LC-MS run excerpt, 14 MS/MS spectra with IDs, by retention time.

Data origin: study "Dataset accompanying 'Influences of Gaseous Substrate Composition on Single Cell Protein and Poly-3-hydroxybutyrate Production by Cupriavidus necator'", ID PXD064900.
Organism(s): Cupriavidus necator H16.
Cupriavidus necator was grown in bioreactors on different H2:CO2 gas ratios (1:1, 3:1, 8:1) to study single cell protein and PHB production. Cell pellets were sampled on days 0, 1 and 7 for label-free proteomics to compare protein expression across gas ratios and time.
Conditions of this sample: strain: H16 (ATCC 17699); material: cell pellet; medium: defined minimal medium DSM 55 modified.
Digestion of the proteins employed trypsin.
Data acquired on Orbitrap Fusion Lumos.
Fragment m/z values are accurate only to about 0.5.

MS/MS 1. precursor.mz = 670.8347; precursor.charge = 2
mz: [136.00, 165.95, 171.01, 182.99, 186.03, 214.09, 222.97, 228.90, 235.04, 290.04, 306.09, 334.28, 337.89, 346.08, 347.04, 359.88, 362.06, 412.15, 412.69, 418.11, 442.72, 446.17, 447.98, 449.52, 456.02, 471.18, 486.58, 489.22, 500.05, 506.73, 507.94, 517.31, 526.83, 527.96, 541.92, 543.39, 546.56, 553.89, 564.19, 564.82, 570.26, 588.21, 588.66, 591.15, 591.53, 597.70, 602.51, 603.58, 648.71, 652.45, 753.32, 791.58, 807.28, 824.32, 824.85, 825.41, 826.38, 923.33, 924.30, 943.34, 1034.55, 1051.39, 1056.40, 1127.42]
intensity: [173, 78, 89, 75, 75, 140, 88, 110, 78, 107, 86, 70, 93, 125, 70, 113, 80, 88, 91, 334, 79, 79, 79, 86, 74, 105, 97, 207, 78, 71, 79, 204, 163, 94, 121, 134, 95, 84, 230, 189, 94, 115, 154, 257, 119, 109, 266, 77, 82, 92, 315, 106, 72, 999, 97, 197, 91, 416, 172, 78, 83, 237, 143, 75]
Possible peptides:
1. AAM[+15.9949]QVAYTTAAAR - fairly high, 90%
Modifications: oxidation on M3 | Molecular formula: C56H93N17O19S | Protein match: Peptidase (H16_A3007, Q0K7D9) | Measured neutral mass: 1339.655 Da | Order taken from the database: A1-M3, Y7-T8, T9-R13
Explained peaks: immonium Y = 136.00, b3+ = 290.04, y8++ = 412.69, b4+ = 418.11, y5-H2O+ = 471.18, y5+ = 489.22, b5-NH3+ = 500.05, b5+ or y10-H2O++ = 517.31, b6-H2O+ = 570.26, b6+ = 588.21, y7+ = 753.32, y8-NH3+ = 807.28, y8+ = 824.32, y9+ = 923.33, y9+ M+1 = 924.30, y10+ = 1051.39

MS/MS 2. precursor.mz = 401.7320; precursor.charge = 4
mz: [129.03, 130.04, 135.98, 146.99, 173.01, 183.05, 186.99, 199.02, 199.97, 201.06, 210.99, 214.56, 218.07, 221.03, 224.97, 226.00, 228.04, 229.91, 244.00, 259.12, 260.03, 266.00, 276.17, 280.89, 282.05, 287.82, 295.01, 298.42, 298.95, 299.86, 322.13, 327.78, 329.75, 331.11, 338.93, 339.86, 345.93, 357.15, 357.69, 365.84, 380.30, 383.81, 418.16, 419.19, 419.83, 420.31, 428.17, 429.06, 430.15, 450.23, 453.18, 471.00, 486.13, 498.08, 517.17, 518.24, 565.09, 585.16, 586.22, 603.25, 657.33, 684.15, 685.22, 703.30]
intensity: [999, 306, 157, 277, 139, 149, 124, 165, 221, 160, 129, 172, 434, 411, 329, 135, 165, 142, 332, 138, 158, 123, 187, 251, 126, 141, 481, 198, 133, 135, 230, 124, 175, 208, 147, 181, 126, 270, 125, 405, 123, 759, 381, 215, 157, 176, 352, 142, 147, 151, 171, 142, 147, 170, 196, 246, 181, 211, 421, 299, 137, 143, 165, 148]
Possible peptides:
1. DKIVKDGKEYPLAK - high, 99%
Modifications: none | Molecular formula: C73H122N18O22 | Protein match: Large ribosomal subunit protein bL31B (rpmE2, Q0K929) | Measured neutral mass: 1602.899 Da | Order taken from the database: D1-K2, K5-D6, G7-Y10
Explained peaks: y1-H2O+ = 129.03, immonium Y = 135.98, y1+ = 146.99, y2+ = 218.07, b2+ = 244.00, y3+ = 331.11, b3+ = 357.15, y10+++ = 383.81, y4+ = 428.17, y4+ M+1 = 429.06, y8++ = 453.18, y6-NH3+ = 703.30

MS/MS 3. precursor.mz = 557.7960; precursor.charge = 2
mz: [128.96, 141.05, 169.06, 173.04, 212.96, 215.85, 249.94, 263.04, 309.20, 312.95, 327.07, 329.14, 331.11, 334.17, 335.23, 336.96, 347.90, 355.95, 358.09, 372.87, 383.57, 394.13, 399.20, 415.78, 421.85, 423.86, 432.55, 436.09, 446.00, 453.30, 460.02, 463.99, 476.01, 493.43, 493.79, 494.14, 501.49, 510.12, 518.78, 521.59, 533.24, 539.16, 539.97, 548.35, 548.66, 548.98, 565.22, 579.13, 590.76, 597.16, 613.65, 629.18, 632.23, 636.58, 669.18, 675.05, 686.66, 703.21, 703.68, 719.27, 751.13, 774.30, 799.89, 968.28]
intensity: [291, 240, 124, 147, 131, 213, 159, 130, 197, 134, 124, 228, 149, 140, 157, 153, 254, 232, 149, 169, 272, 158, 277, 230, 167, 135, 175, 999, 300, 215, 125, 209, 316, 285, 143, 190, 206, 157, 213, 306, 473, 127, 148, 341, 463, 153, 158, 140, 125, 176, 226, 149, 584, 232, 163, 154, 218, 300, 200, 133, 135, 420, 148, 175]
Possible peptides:
1. AGDPAAVSLSAR - high, 99%
Modifications: none | Molecular formula: C46H79N15O17 | Protein match: tRNA uridine 5-carboxymethylaminomethyl modification enzyme MnmG (mnmG, Q0K5L6) | Measured neutral mass: 1113.577 Da | Order taken from the database: A1-G2, L9-R12
Explained peaks: b2+ = 128.96, a4+ = 312.95, b5-H2O+ = 394.13, y9++ = 436.09, y4+ = 446.00, y10++ = 493.79, y5+ = 533.24, precursor-H2O++ = 548.66, y6+ = 632.23, b8+ = 669.18, y7+ = 703.21, y8+ = 774.30

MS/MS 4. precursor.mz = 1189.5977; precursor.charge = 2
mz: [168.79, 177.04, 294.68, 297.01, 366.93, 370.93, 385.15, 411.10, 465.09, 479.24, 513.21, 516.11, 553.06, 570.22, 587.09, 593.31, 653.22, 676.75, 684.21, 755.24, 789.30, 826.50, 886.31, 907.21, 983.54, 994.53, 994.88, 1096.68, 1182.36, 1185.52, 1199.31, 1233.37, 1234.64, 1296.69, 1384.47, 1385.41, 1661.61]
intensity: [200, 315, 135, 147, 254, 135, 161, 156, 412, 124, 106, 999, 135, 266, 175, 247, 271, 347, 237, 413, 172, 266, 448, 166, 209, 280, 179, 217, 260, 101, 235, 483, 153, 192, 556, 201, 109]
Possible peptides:
1. GGAAQPAQPAQPAPAAPAAPAAPGGQAS - fairly high, 90%
Modifications: none | Molecular formula: C102H160N32O34 | Protein match: 4Fe-4S dicluster domain-containing protein (fdhB1, Q0K7K9) | Measured neutral mass: 2377.181 Da | Order taken from the database: G1-Q5, P6-A7, Q8-A13, P14-A16, P17-A18, P20-A21, P23-Q26, A27-S28
Explained peaks: y2+ = 177.04, b5-H2O+ = 366.93, b5+ = 385.15, b6-NH3+ = 465.09, y6+ = 516.11, b7+ = 553.06, y7-NH3+ = 570.22, y7+ = 587.09, a8+ = 653.22, y9+ = 755.24, y10+ = 826.50, y12+ = 994.53, y15+ = 1233.37, b15-NH3+ = 1296.69, b16+ = 1384.47, b16+ M+1 = 1385.41

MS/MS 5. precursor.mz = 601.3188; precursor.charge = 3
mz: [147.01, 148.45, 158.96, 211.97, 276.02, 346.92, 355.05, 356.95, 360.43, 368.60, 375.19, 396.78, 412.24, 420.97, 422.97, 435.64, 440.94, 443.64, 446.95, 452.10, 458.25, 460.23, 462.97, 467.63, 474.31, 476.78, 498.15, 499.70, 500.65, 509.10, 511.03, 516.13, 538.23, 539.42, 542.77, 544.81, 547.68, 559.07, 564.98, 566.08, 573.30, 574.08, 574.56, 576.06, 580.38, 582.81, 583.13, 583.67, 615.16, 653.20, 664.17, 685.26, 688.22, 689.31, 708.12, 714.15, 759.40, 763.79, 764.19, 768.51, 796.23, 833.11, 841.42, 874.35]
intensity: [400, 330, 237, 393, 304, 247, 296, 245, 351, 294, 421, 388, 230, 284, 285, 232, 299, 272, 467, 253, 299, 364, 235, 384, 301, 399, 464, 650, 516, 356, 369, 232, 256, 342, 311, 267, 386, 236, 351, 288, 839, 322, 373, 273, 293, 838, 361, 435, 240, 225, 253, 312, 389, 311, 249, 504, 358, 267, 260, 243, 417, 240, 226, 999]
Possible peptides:
1. M[+15.9949]KVFYDKDADLSLIK - high, 99%
Modifications: oxidation on M1 | Molecular formula: C82H132N18O25S | Protein match: Ketol-acid reductoisomerase (NADP(+)) (ilvC, Q0KCU2) | Measured neutral mass: 1800.935 Da | Order taken from the database: M1-K2, F4-Y5, D6-K7, S12-I14
Explained peaks: y1+ = 147.01, b2+ = 276.02, b3+ = 375.19, y4+ = 460.23, y10++ = 559.07, y5+ = 573.30, b10++ = 615.16, b5+ = 685.26, y6+ = 688.22, y12++ = 714.15, y7+ = 759.40, y13++ = 763.79, y8+ = 874.35

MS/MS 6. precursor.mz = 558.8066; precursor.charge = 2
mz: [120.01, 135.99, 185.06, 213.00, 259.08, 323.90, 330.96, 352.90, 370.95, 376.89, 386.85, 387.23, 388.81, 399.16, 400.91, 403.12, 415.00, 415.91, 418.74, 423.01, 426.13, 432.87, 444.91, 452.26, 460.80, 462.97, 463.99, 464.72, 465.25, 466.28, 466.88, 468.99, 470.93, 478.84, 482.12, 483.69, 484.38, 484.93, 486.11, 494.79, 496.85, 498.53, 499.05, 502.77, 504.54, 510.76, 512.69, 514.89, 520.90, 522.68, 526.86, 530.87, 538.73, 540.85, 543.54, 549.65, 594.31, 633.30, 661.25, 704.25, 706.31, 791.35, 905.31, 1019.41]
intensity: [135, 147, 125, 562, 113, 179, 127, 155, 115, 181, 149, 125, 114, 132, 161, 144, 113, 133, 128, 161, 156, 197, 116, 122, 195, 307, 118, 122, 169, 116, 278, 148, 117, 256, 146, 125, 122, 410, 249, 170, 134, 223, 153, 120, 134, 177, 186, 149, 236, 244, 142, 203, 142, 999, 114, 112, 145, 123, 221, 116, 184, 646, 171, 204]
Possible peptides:
1. PDLSAFPITR - high, 99%
Modifications: none | Molecular formula: C51H81N13O15 | Protein match: Glutathione S-transferase (H16_B0571, Q0K3Q6) | Measured neutral mass: 1115.599 Da | Order taken from the database: F6-R10
Explained peaks: immonium F = 120.01, a2+ = 185.06, b2+ = 213.00, y2-NH3+ = 259.08, y6++ = 352.90, precursor-H2O++ = 549.65, y5+ = 633.30, y6+ = 704.25, y7+ = 791.35, y9+ = 1019.41

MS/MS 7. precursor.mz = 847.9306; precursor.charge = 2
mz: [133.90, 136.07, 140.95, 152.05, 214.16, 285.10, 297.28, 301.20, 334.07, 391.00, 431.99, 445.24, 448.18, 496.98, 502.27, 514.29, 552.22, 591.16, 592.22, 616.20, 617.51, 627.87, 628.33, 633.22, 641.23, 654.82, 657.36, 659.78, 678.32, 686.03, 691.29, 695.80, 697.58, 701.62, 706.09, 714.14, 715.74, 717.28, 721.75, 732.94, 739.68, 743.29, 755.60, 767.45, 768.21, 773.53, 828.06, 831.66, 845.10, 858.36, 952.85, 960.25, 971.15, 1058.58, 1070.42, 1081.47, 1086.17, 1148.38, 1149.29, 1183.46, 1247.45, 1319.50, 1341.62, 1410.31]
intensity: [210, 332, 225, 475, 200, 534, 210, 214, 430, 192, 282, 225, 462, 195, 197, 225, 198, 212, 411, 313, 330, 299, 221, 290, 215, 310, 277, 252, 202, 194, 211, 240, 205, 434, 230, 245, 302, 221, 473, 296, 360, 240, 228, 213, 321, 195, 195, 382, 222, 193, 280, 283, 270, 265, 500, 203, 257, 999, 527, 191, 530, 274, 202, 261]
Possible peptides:
1. NVAYVPGAPFYASNPK - fairly high, 90%
Modifications: none | Molecular formula: C80H115N19O22 | Protein match: PLP-dependent aminotransferase family protein (H16_A2662, Q0K8C9) | Measured neutral mass: 1693.847 Da | Order taken from the database: N1-V2, P6-G7, A8-A12, S13-K16
Explained peaks: immonium Y = 136.07, b2+ = 214.16, b3+ = 285.10, y4+ = 445.24, b4+ = 448.18, b7+ = 701.62, y13++ = 706.09, y11+ = 1148.38, y11+ M+1 = 1149.29, y12+ = 1247.45, b13-H2O+ = 1319.50

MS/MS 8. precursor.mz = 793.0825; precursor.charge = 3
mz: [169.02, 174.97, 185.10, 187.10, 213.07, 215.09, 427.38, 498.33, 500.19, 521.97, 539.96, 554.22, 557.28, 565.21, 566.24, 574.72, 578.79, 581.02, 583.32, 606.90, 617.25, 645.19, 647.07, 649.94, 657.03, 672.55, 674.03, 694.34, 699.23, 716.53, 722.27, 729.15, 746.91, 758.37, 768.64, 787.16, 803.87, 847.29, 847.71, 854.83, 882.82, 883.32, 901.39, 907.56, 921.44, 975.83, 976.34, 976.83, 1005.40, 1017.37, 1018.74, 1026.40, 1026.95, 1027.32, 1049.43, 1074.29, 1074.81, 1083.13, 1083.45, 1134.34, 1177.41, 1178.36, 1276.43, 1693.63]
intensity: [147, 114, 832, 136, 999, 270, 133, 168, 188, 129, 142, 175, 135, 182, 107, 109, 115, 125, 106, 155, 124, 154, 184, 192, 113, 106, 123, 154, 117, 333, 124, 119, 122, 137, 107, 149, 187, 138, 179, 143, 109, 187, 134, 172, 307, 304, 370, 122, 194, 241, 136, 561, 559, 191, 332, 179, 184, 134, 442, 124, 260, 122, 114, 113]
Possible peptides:
1. VLLTGEASNDTVKQQVEQYVR - high, 99%
Modifications: none | Molecular formula: C102H169N29O36 | Protein match: BON domain-containing protein (H16_A3577, Q0K5T6) | Measured neutral mass: 2376.226 Da | Order taken from the database: V1-L2, G5-E6, D10-V12, Q15-V16, Q18-V20
Explained peaks: y1+ = 174.97, a2+ = 185.10, b2+ = 213.07, y12+++ = 498.33, y4+ = 565.21, y5+ = 694.34, b14++ = 729.15, y12++ = 746.91, precursor-H2O+++ = 787.16, y13++ = 803.87, y14++ = 847.71, y15++ = 883.32, y7+ = 921.44, y17++ = 976.34, y18-H2O++ = 1017.37, y18++ = 1026.40, y8+ = 1049.43, y19++ = 1083.45, y9+ = 1177.41, y9+ M+1 = 1178.36, y14+ = 1693.63

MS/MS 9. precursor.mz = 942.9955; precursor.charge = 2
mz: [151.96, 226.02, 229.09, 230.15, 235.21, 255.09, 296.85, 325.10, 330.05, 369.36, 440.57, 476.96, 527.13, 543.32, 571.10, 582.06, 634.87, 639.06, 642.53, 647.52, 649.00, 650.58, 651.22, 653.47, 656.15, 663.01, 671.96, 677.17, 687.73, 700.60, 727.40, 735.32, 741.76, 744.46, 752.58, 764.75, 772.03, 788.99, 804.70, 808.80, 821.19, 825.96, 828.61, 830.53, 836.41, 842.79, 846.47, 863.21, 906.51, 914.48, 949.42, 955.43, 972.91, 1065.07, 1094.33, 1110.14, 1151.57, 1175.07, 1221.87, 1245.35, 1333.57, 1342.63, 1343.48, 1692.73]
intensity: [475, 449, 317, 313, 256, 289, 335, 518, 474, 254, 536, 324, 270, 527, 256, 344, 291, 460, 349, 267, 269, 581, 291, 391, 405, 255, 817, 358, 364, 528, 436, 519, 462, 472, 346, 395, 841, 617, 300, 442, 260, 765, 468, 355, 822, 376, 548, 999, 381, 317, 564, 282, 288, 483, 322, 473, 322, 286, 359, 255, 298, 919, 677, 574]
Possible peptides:
1. TQAELPAPGAVDGVVAAYR - fairly high, 90%
Modifications: none | Molecular formula: C83H133N23O27 | Protein match: Membrane integrity-associated transporter subunit PqiC (H16_A0681, Q0KDU2) | Measured neutral mass: 1883.976 Da | Order taken from the database: T1-Q2, A3-L5, A7-A10, V11-D12, G13-R19
Explained peaks: b5+ = 543.32, y14-H2O++ = 663.01, y14++ = 671.96, y7+ = 735.32, y17++ = 828.61, y9+ = 949.42, y13+ = 1245.35, y14+ = 1342.63, y14+ M+1 = 1343.48

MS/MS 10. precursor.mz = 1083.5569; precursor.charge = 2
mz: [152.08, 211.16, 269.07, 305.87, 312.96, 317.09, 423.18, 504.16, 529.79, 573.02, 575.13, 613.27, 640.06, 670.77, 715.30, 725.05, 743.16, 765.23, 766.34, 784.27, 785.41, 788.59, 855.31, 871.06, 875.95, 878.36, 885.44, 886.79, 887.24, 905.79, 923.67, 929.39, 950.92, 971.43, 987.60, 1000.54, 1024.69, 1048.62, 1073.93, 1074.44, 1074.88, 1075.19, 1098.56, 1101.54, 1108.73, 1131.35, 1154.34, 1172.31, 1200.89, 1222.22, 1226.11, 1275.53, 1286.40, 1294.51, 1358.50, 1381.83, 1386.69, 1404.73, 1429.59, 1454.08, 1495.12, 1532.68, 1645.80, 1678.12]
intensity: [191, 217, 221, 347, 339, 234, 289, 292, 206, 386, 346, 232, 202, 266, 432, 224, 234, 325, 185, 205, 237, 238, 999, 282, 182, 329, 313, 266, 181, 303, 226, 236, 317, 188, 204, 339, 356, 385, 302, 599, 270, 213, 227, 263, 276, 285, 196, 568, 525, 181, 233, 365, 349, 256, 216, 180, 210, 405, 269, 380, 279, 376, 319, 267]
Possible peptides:
1. QYGGDIKETYGVPVEEILR - fairly high, 90%
Modifications: none | Molecular formula: C97H152N24O32 | Measured neutral mass: 2165.099 Da | Order taken from the database: Q1-D5, T9-V12, P13-R19
Explained peaks: b5-NH3+ = 504.16, y7+ = 855.31, precursor-H2O++ = 1074.44, y11+ = 1275.53, b12-NH3+ = 1294.51, y12-H2O+ = 1386.69, y12+ = 1404.73, y13+ = 1532.68, y14+ = 1645.80

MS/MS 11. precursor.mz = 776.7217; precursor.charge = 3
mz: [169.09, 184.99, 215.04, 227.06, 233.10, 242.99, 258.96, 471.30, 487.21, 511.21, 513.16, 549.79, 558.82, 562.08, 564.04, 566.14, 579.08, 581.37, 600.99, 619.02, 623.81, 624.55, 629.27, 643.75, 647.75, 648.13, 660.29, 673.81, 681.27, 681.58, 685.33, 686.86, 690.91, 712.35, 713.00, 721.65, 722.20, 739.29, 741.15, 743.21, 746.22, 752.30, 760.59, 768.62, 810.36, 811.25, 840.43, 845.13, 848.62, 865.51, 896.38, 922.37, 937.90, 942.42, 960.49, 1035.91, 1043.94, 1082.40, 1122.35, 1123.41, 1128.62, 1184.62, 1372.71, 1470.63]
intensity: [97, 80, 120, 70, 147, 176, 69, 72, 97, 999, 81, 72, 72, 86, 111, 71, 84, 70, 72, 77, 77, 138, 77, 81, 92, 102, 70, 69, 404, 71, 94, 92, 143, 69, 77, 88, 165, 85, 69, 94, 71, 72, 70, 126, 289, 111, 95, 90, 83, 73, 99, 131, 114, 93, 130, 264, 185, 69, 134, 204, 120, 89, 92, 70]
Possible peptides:
1. IEEDLGDIASYPGKGAFYNLR - fairly high, 90%
Modifications: none | Molecular formula: C105H158N26O34 | Protein match: Enolase (eno, Q0KCE2) | Measured neutral mass: 2327.143 Da | Order taken from the database: E3-D4, L5-I8, S10-Y11, P12-G13, G15-A16, F17-R21
Explained peaks: a2+ = 215.04, b2+ = 242.99, b4+ = 487.21, b10-H2O++ or y9++ = 513.16, y10++ = 562.08, a6+ = 629.27, b13++ = 681.27, y12++ = 686.86, y5+ = 712.35, y13++ = 722.20, y20+++ = 739.29, y7+ = 840.43, y19++ = 1043.94, y10+ = 1122.35, y12+ = 1372.71, b14-H2O+ = 1470.63

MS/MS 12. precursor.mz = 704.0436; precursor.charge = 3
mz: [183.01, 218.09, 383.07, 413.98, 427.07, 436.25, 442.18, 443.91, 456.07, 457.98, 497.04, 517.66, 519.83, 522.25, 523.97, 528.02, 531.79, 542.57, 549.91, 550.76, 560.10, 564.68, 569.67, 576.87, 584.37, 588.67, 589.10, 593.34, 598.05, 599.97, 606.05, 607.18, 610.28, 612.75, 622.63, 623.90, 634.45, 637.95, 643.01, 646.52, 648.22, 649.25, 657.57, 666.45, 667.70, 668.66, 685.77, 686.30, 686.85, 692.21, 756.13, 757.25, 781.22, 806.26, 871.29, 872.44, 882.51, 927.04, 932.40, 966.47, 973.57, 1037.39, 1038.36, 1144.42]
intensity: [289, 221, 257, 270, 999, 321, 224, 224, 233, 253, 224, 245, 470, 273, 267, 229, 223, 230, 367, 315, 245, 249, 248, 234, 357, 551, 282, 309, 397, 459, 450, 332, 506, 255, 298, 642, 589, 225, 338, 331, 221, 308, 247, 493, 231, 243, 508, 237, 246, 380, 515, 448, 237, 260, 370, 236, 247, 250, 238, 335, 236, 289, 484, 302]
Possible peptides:
1. RSEPGDGGPIATTADLAALVAK - fairly high, 90%
Modifications: none | Molecular formula: C90H152N26O32 | Protein match: Ribosomal RNA small subunit methyltransferase H (rsmH, Q0K6L6) | Measured neutral mass: 2109.109 Da | Order taken from the database: R1-G8, A14-V20, A21-K22
Explained peaks: y2+ = 218.09, b9++ = 427.07, y9++ = 436.25, a4+ = 442.18, b12++ = 569.67, b8+ = 756.13, y9+ = 871.29, y9+ M+1 = 872.44, b10+ = 966.47, b21-H2O++ = 973.57, b11+ = 1037.39, y12+ = 1144.42

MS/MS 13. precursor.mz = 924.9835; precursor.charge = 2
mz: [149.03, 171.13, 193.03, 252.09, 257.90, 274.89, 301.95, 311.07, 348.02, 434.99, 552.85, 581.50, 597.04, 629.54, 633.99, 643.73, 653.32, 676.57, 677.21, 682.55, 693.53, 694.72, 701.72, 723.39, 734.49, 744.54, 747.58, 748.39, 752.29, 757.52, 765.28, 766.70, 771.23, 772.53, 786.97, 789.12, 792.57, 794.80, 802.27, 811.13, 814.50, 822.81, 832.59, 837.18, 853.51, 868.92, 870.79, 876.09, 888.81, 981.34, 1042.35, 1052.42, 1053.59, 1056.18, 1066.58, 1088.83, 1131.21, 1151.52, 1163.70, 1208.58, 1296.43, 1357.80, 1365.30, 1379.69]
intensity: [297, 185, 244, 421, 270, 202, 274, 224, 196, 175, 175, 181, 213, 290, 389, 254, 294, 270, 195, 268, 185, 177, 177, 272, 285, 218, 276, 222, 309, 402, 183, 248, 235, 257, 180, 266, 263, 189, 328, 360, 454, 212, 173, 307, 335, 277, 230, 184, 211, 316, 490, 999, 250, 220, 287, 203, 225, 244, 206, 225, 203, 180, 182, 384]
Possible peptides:
1. VALDAGNGVAGAFVGDLFR - fairly high, 90%
Modifications: none | Molecular formula: C83H129N23O25 | Protein match: Phosphomannomutase (manB2, Q0K7R0) | Measured neutral mass: 1847.952 Da | Order taken from the database: V1-A2, L3-A5, G6-N7, G11-A12, F13-R19
Explained peaks: b2+ = 171.13, y7+ = 853.51, y9+ = 981.34, y10+ = 1052.42, y10+ M+1 = 1053.59, y11+ = 1151.52, y12+ = 1208.58, y14+ = 1379.69

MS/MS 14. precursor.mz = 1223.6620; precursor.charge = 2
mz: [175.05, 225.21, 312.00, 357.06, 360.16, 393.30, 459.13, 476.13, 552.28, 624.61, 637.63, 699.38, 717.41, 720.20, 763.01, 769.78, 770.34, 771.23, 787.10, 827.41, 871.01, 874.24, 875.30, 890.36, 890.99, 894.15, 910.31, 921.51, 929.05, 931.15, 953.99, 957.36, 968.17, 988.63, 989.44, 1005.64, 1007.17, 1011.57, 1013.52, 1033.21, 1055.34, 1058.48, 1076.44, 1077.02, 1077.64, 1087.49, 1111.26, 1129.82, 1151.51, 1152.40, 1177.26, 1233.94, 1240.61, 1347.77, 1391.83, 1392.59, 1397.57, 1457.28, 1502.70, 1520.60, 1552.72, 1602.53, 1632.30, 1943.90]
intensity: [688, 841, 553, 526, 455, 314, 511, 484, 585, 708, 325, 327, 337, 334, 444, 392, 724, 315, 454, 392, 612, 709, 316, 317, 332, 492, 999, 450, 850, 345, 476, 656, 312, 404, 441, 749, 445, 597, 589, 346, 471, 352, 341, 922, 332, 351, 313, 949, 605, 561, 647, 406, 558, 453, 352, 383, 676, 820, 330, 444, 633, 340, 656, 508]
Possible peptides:
1. AGEVFPIVIEPAAPGLDPVAWAAR - fairly high, 90%
Modifications: none | Molecular formula: C115H176N28O31 | Measured neutral mass: 2445.309 Da | Order taken from the database: A1-V4, F5-I9, E10-D17, P18-A20, W21-A23
Explained peaks: y1+ = 175.05, b4+ = 357.06, a5+ = 476.13, y7+ = 770.34, y7+ M+1 = 771.23, y10+ or b10+ = 1055.34, y14+ or b14+ = 1391.83, y15+ = 1520.60, b20+ = 1943.90